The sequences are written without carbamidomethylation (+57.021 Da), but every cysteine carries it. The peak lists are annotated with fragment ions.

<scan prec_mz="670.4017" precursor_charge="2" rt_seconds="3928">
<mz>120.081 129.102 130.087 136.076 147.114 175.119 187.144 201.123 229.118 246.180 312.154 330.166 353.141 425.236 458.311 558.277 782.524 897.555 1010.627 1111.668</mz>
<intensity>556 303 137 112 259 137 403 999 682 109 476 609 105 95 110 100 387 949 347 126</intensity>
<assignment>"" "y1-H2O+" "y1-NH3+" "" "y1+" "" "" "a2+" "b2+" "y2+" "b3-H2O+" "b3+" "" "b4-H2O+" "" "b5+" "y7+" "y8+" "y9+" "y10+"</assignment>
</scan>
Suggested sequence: DLTIDIGRPLVK 99%
PTMs: none
Theoretical neutral mass: 1338.7871 Da
Share of listed intensity explained: 80%
Bonds covered: 6 of 11
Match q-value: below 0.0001
Precursor neutral mass: 1338.789 Da
Residues whose order the peaks leave open: D1-L2, I6-L10

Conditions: Sample from Microbacterium sp. Experimental condition: strain: HG3. Digestion of the proteins employed trypsin. Measurements were performed with Q Exactive HF as the instrument.